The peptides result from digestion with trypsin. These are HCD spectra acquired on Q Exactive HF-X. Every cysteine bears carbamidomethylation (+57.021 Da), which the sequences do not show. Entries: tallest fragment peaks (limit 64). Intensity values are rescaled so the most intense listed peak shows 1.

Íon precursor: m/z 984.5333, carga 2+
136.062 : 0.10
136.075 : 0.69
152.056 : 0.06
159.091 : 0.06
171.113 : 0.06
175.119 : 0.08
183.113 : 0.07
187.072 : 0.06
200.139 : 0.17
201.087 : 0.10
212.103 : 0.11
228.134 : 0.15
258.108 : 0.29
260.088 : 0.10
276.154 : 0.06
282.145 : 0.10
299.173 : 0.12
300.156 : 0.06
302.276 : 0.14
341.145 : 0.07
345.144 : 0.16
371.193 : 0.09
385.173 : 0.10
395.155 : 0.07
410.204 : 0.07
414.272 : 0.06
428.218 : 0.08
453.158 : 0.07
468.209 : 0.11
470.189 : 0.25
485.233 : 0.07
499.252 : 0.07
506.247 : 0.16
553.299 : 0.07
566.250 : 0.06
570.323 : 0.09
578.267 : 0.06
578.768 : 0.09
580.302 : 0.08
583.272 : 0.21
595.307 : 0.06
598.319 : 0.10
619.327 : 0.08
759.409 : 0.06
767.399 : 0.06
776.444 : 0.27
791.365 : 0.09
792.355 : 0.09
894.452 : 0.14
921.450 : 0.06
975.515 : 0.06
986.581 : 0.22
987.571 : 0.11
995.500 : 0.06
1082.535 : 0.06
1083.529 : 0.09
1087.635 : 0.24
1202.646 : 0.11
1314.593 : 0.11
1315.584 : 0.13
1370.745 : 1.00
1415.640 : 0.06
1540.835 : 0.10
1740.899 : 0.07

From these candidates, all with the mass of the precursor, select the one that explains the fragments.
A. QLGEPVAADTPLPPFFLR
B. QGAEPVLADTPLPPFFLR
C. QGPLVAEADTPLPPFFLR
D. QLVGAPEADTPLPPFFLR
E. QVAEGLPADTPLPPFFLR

Which one? E, QVAEGLPADTPLPPFFLR. Matched b and y ions stand at 8 for A, 5 for B, 5 for C, 5 for D and 13 for E.

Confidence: 99%
Peak assignments:
ion	m/z
internal VA	171.113
y1+	175.119
internal EG	187.072
a2+	200.139
internal AE	201.087
b2+	228.134
internal AEG	258.108
b3-NH3+	282.145
b3+	299.173
internal VAE	300.156
internal AEGL	371.193
internal PADT	385.173
b4-H2O+	410.204
b4+	428.218
b5-NH3+	468.209
b5+	485.233
a6+	570.323
b6-H2O+	580.302
internal PADTPL	595.307
b6+	598.319
y6-NH3+	759.409
y6+	776.444
p-H2O++	975.515
y8+	986.581
y9+	1087.635
y10+	1202.646
y12+	1370.745
y14+	1540.835
y16+	1740.899